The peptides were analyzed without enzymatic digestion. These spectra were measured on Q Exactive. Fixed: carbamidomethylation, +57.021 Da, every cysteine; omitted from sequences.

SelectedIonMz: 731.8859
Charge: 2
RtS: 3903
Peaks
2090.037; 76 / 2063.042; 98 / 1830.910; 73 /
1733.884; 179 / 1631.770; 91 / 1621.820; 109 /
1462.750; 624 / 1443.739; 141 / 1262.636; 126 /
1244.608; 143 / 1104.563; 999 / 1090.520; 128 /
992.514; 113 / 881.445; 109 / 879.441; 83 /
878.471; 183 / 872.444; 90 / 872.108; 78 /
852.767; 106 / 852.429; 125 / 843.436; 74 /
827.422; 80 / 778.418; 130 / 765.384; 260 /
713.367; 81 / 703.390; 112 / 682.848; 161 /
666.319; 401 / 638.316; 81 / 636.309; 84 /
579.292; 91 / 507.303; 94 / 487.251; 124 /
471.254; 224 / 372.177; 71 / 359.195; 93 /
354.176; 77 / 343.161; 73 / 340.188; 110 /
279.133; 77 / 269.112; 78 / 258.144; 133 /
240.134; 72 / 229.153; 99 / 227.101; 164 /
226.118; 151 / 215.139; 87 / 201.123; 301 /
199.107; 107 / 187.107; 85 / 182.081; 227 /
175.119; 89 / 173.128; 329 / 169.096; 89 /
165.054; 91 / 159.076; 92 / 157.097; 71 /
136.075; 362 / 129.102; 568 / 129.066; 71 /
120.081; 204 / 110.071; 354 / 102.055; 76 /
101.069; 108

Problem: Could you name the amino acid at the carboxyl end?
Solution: Tyrosine [Y].

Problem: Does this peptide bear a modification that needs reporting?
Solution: No, nothing to report.

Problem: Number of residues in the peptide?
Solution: It contains 14 residues.

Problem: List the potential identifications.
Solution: SLGTPELVSSGRPY (prob. 0.90)

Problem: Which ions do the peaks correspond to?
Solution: 102.055 is immonium E; 136.075 is immonium Y; 173.128 is a2; 182.081 is y1; 201.123 is b2; 240.134 is b3-H2O; 258.144 is b3; 279.133 is y2; 340.188 is int. PEL; 359.195 is b4; 579.292 is y5; 666.319 is y6; 765.384 is y7; 878.471 is y8; 1104.563 is y10; 1262.636 is y12; 1462.750 is precursor

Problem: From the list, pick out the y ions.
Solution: y1, y2, y5, y6, y7, y8, y10 and y12.

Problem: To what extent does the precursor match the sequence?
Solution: The error is +7.4 ppm relative to the theoretical m/z of 731.8805.

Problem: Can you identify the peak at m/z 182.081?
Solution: m/z 182.081 corresponds to y1, i.e. the last residue (Y), charge 1+.

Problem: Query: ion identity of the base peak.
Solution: m/z 1104.563 represents y10, namely the last 10 residues (PELVSSGRPY), charge 1+.